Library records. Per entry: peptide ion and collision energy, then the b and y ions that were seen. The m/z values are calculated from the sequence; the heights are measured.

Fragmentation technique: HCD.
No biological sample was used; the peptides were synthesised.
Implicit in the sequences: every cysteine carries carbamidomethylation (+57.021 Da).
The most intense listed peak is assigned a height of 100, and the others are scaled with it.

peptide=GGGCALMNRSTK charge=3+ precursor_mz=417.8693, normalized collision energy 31
115.050, 32 (b2)
147.113, 15 (y1)
172.072, 6 (b3)
248.160, 3 (y2)
303.172, 4 (y5²⁺)
335.193, 1 (y3)
368.692, 29 (y6²⁺)
425.234, 52 (y7²⁺)
460.753, 100 (y8²⁺)
491.294, 3 (y4)
540.768, 38 (y9²⁺)
569.279, 37 (y10²⁺)
597.790, 4 (y11²⁺)
605.337, 24 (y5)
736.377, 54 (y6)
849.461, 25 (y7)
920.498, 15 (y8)

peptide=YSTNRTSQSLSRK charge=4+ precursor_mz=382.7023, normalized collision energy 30
251.103, 10 (b2)
252.169, 7 (y4²⁺)
295.685, 10 (y5²⁺)
303.214, 7 (y2)
359.714, 7 (y6²⁺)
390.246, 97 (y3)
403.230, 3 (y7²⁺)
426.569, 20 (y11³⁺)
455.580, 30 (y12³⁺)
503.330, 53 (y4)
531.804, 13 (y9²⁺)
588.826, 97 (y10²⁺)
590.362, 100 (y5)
639.350, 27 (y11²⁺)
718.421, 10 (y6)

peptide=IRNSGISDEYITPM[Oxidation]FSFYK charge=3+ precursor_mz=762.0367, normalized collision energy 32
147.113, 9 (y1)
270.192, 2 (b2)
310.176, 8 (y2)
364.706, 1 (b7²⁺)
422.220, 7 (b8²⁺)
457.245, 7 (y3)
468.220, 28 (y7²⁺)
471.267, 1 (b4)
486.741, 9 (b9²⁺)
518.744, 6 (y8²⁺)
528.289, 12 (b5)
544.277, 10 (y4)
568.273, 3 (b10²⁺)
641.373, 21 (b6)
675.338, 6 (b12²⁺)
691.345, 14 (y5)
728.405, 8 (b7)
838.380, 6 (y6)
843.432, 39 (b8)
935.433, 43 (y7)
972.474, 100 (b9)
1036.481, 30 (y8)
1135.538, 48 (b10)
1149.565, 8 (y9)
1248.622, 10 (b11)
1312.628, 2 (y10)
1349.670, 5 (b12)

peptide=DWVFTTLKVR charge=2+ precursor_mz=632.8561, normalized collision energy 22
175.119, 9 (y1)
274.187, 8 (y2)
302.114, 100 (b2)
359.235, 1 (y6²⁺)
401.182, 57 (b3)
402.282, 11 (y3)
432.769, 23 (y7²⁺)
482.303, 60 (y8²⁺)
515.366, 9 (y4)
548.250, 10 (b4)
575.343, 53 (y9²⁺)
616.414, 23 (y5)
649.298, 6 (b5)
717.462, 45 (y6)
750.346, 1 (b6)
863.430, 1 (b7)
864.530, 92 (y7)
963.599, 30 (y8)
1090.593, 5 (b9)

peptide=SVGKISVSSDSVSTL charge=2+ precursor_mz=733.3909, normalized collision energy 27
132.102, 13 (y1)
187.108, 39 (b2)
233.150, 100 (y2)
244.129, 3 (b3)
320.182, 46 (y3)
372.224, 15 (b4)
419.250, 4 (y4)
423.240, 1 (b9²⁺)
480.753, 15 (b10²⁺)
485.308, 46 (b5)
524.269, 38 (b11²⁺)
572.340, 24 (b6)
573.804, 7 (b12²⁺)
617.320, 18 (b13²⁺)
621.309, 2 (y6)
640.341, 2 (y13²⁺)
667.844, 4 (b14²⁺)
671.409, 45 (b7)
708.341, 2 (y7)
758.441, 16 (b8)
795.373, 9 (y8)
845.473, 6 (b9)
894.441, 3 (y9)
960.500, 35 (b10)
981.474, 3 (y10)
1047.532, 43 (b11)
1094.558, 1 (y11)
1146.600, 46 (b12)
1222.652, 1 (y12)
1233.632, 24 (b13)
1279.674, 14 (y13)
1334.680, 2 (b14)

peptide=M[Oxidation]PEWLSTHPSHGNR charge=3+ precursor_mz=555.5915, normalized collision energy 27
175.119, 9 (y1)
242.125, 6 (y4²⁺)
245.095, 21 (b2)
334.167, 89 (y6²⁺)
346.183, 7 (y3)
374.138, 22 (b3)
402.697, 16 (y7²⁺)
453.220, 9 (y8²⁺)
483.242, 13 (y4)
496.736, 77 (y9²⁺)
499.724, 14 (b8²⁺)
553.279, 76 (y10²⁺)
570.274, 9 (y5)
646.318, 85 (y11²⁺)
667.327, 100 (y6)
673.301, 11 (b5)
710.839, 53 (y12²⁺)
759.366, 56 (y13²⁺)
998.440, 8 (b8)

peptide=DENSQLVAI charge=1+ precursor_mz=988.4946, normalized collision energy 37
132.102, 3 (y1)
203.139, 6 (y2)
245.077, 100 (b2)
359.120, 58 (b3)
446.152, 59 (b4)
574.210, 10 (b5)
687.294, 20 (b6)

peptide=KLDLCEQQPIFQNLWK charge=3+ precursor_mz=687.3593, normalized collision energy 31
147.113, 12 (y1)
242.186, 3 (b2)
333.192, 12 (y2)
357.213, 12 (b3)
380.189, 11 (b6²⁺)
418.227, 3 (y6²⁺)
444.218, 17 (b7²⁺)
446.276, 2 (y3)
470.297, 21 (b4)
508.247, 11 (b8²⁺)
523.295, 40 (y8²⁺)
556.774, 3 (b9²⁺)
560.319, 13 (y4)
630.328, 29 (b5)
688.378, 18 (y5)
759.371, 38 (b6)
835.446, 82 (y6)
887.429, 36 (b7)
948.530, 17 (y7)
1015.488, 38 (b8)
1045.583, 100 (y8)
1225.625, 2 (b10)

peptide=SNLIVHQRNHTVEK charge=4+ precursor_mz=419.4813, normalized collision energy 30
147.113, 25 (y1)
202.082, 51 (b2)
276.155, 17 (y2)
307.169, 5 (y5²⁺)
315.166, 7 (b3)
375.224, 11 (y3)
383.535, 43 (y9³⁺)
416.558, 58 (y10³⁺)
442.241, 5 (y7²⁺)
454.253, 22 (y11³⁺)
476.271, 11 (y4)
491.948, 20 (y12³⁺)
506.270, 33 (y8²⁺)
529.962, 1 (y13³⁺)
574.800, 81 (y9²⁺)
613.330, 3 (y5)
624.334, 100 (y10²⁺)
680.876, 35 (y11²⁺)
1011.533, 6 (y8)

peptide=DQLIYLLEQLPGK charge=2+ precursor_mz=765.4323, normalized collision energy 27
204.134, 3 (y2)
244.093, 66 (b2)
301.187, 68 (y3)
357.177, 80 (b3)
414.271, 17 (y4)
470.261, 29 (b4)
542.330, 7 (y5)
633.324, 14 (b5)
671.372, 21 (y6)
746.408, 14 (b6)
784.456, 29 (y7)
859.492, 11 (b7)
897.540, 34 (y8)
988.535, 8 (b8)
1060.604, 100 (y9)
1116.594, 3 (b9)
1173.688, 29 (y10)
1229.678, 10 (b10)
1286.772, 21 (y11)

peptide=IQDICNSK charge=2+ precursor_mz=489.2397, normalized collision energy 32
147.113, 58 (y1)
242.150, 23 (b2)
348.188, 19 (y3)
357.177, 13 (b3)
508.218, 40 (y4)
621.302, 38 (y5)
736.329, 100 (y6)
864.388, 43 (y7)

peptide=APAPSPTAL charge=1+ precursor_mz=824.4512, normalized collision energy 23
169.097, 1 (b2)
240.134, 2 (b3)
337.187, 2 (b4)
401.239, 22 (y4)
424.219, 21 (b5)
488.271, 2 (y5)
585.324, 100 (y6)
622.320, 10 (b7)
656.361, 19 (y7)
693.357, 30 (b8)
753.414, 8 (y8)

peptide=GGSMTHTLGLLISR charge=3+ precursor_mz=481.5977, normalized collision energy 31
115.050, 9 (b2)
175.119, 31 (y1)
188.121, 2 (y3²⁺)
202.082, 6 (b3)
244.663, 9 (y4²⁺)
262.151, 31 (y2)
301.205, 2 (y5²⁺)
375.235, 100 (y3)
488.319, 69 (y4)
505.311, 13 (y9²⁺)
555.835, 12 (y10²⁺)
571.229, 3 (b6)
621.355, 9 (y11²⁺)
658.425, 29 (y6)
664.871, 18 (y12²⁺)
672.277, 6 (b7)
771.509, 10 (y7)
785.361, 5 (b8)
842.383, 16 (b9)
872.556, 16 (y8)
955.467, 13 (b10)